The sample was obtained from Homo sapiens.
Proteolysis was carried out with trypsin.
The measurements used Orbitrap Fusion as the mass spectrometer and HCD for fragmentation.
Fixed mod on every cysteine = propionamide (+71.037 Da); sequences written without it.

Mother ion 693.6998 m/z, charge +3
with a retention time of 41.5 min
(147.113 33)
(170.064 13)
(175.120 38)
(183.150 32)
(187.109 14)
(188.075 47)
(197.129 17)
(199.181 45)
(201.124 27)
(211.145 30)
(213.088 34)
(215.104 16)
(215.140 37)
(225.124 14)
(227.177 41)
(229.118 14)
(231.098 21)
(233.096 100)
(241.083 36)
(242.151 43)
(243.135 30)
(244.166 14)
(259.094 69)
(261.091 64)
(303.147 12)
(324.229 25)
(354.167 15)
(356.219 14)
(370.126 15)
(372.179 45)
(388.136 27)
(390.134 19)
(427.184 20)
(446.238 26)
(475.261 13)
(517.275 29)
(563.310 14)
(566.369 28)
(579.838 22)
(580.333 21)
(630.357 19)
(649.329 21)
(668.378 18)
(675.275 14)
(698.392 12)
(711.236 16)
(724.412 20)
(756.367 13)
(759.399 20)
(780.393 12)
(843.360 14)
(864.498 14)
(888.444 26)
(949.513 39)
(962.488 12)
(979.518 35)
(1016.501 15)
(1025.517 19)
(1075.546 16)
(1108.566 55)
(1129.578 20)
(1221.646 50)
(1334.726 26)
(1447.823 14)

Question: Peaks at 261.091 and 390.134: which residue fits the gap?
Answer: Observed 129.043, residue mass 129.043, matched to glutamate (E).

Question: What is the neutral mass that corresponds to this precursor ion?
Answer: Take the m/z, subtract 1.00728, multiply what remains by 3, and you get 2078.078 Da.

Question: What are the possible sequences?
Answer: MEEEILLLEDQNSKFIK, very strong

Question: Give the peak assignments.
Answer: 147.113 [y1] | 233.096 [a2] | 261.091 [b2] | 354.167 [int. EEI-H2O] | 356.219 [int. EIL] | 370.126 [int. EEE-H2O] | 372.179 [int. EEI] | 388.136 [int. EEE] | 390.134 [b3] | 724.412 [y12(2+)] | 864.498 [y7] | 962.488 [y8-NH3] | 979.518 [y8] | 1108.566 [y9] | 1221.646 [y10] | 1334.726 [y11] | 1447.823 [y12]

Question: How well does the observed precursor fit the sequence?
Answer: The mass error is +8.2 ppm, as the calculated m/z is 693.6941.

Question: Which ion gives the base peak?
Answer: That peak, m/z 233.096, is a2: the first 2 residues (ME), charge 1+, minus CO.